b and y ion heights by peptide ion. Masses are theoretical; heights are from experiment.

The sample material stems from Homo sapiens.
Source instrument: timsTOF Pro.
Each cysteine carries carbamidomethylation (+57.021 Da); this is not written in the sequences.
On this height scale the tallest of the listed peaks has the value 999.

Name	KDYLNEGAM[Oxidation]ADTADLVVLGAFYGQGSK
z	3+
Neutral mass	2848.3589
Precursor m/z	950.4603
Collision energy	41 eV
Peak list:
291.166  200 "y3";
407.193  443 "b3";
419.225  500 "y4";
476.246  624 "y5";
520.277  262 "b4";
612.764  568 "b11++";
613.332  356 "y12++";
634.320  206 "b5";
639.310  319 "y6";
663.288  350 "b12++";
669.874  418 "y13++";
756.320  999 "b14++";
763.362  275 "b6";
786.378  599 "y7";
812.862  331 "b15++";
820.384  256 "b7";
857.415  468 "y8";
862.396  350 "b16++";
891.421  269 "b8";
911.930  406 "b17++";
914.437  874 "y9";
968.472  387 "b18++";
996.983  312 "b19++";
1027.521  593 "y10";
1032.501  556 "b20++";
1038.456  493 "b9";
1044.009  481 "y21++";
1109.493  319 "b10";
1126.589  212 "y11";
1187.567  62 "b22++";
1224.520  262 "b11";
1225.658  250 "y12";
1511.632  393 "b14"

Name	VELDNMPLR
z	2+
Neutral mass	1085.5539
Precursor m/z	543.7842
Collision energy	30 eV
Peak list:
229.118  433 "b2";
288.203  400 "y2";
342.202  375 "b3";
385.256  999 "y3";
457.229  108 "b4";
516.296  616 "y4";
630.339  549 "y5";
702.313  266 "b6";
745.366  475 "y6";
858.450  391 "y7";
987.493  358 "y8"

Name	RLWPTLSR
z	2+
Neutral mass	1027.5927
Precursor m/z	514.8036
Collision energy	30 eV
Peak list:
375.235  82 "y3";
456.272  508 "b3";
553.325  246 "b4";
573.336  999 "y5";
654.372  295 "b5";
759.415  385 "y6";
767.456  295 "b6";
854.488  188 "b7";
872.499  483 "y7"

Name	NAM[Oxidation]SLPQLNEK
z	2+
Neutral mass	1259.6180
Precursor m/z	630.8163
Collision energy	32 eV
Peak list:
333.123  999 "b3";
390.198  423 "y3";
420.155  423 "b4";
503.282  359 "y4";
533.239  224 "b5";
630.292  263 "b6";
631.341  500 "y5";
728.394  960 "y6";
841.478  64 "y7";
871.434  64 "b8";
928.510  391 "y8";
1075.545  301 "y9"

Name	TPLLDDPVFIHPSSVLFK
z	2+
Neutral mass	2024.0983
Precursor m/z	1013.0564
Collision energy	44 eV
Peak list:
294.181  492 "y2";
312.192  708 "b3";
407.265  432 "y3";
425.276  432 "b4";
506.334  171 "y4";
540.303  679 "b5";
593.366  75 "y5";
655.330  999 "b6";
752.383  485 "b7";
777.451  865 "y7";
851.451  171 "b8";
914.509  358 "y8";
998.519  365 "b9";
1027.594  447 "y9";
1111.603  186 "b10";
1174.662  171 "y10";
1248.662  97 "b11";
1370.783  179 "y12";
1600.837  157 "y14"

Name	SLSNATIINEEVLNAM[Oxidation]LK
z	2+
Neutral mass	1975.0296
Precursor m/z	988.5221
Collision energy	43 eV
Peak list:
260.197  316 "y2";
402.198  235 "b4";
407.232  373 "y3";
473.235  781 "b5";
478.269  568 "y4";
574.283  368 "b6";
592.312  821 "y5";
687.367  999 "b7";
705.396  379 "y6";
800.451  264 "b8";
804.465  425 "y7";
933.507  500 "y8";
1043.537  339 "b10";
1062.550  258 "y9";
1172.579  218 "b11";
1176.593  287 "y10";
1289.677  425 "y11";
1384.732  212 "b13";
1402.761  276 "y12";
1503.809  253 "y13"